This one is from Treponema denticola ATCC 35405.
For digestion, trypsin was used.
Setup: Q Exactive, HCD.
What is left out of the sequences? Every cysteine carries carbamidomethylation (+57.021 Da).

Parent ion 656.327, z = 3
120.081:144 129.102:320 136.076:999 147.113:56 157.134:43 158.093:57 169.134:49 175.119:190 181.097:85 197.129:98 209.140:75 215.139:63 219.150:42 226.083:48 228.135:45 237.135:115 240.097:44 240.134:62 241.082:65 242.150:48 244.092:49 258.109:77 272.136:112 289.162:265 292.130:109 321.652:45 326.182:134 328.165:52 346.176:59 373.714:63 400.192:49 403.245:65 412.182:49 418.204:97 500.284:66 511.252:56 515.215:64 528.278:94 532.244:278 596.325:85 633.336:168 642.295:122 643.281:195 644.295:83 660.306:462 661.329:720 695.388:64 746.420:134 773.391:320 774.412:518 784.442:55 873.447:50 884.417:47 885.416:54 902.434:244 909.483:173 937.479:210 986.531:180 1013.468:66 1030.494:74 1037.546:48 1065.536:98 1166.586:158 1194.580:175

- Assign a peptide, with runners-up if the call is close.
  VFREEIYQEIQNENR [99%]

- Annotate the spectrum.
  136.076 -> imm Y; 661.329 -> b5; 774.412 -> b6; 660.306 -> y5; 773.391 -> y6; 532.244 -> y4; 289.162 -> y2; 902.434 -> y7; 937.479 -> b7; 643.281 -> y5-NH3; 175.119 -> y1; 1194.580 -> b9; 909.483 -> a7; 633.336 -> a5; 1166.586 -> a9; 120.081 -> imm F; 746.420 -> a6; 642.295 -> y5-H2O; 272.136 -> y2-NH3; 292.130 -> internal YQ; 1065.536 -> b8; 418.204 -> y3; 528.278 -> internal REEI; 258.109 -> internal QE; 1030.494 -> y8; 1013.468 -> y8-NH3; 403.245 -> b3; 158.093 -> y1-NH3; 244.092 -> internal NE; 400.192 -> y3-H2O; 242.150 -> internal IQ; 226.083 -> internal NE-H2O; 1037.546 -> a8; 884.417 -> y7-H2O; 321.652 -> y5-H2O^2; 240.097 -> internal QE-H2O; 219.150 -> a2

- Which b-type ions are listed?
  b3, b5, b6, b7, b8 and b9.